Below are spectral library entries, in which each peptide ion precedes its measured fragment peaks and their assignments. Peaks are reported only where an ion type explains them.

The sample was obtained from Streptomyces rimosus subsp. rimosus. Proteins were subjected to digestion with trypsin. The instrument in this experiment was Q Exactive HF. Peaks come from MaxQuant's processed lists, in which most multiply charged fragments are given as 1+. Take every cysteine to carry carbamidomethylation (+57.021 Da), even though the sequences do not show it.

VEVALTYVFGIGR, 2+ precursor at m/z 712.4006
102.056 ... 8.00 imm(E); 120.081 ... 10.74 imm(F); 136.076 ... 8.53 imm(Y); 143.118 ... 11.19 int. VA-CO; 171.113 ... 23.80 int. VA; 175.119 ... 14.37 y1; 185.129 ... 5.35 int. AL; 197.128 ... 5.09 int. LT-H2O; 201.124 ... 48.12 a2; 215.139 ... 5.96 int. LT
229.119 ... 100.00 b2; 232.141 ... 10.14 y2; 284.197 ... 8.26 int. VAL; 300.156 ... 15.89 int. EVA; 328.187 ... 37.18 b3; 371.231 ... 4.53 a4; 399.225 ... 15.14 b4; 402.246 ... 15.97 y4; 413.242 ... 9.17 int. EVAL; 532.289 ... 5.50 y5-NH3
549.316 ... 29.03 y5; 648.384 ... 28.27 y6; 776.414 ... 4.27 b7; 811.447 ... 58.50 y7; 912.495 ... 98.58 y8; 1025.581 ... 59.52 y9; 1096.617 ... 65.72 y10; 1195.685 ... 38.67 y11
How sure: firm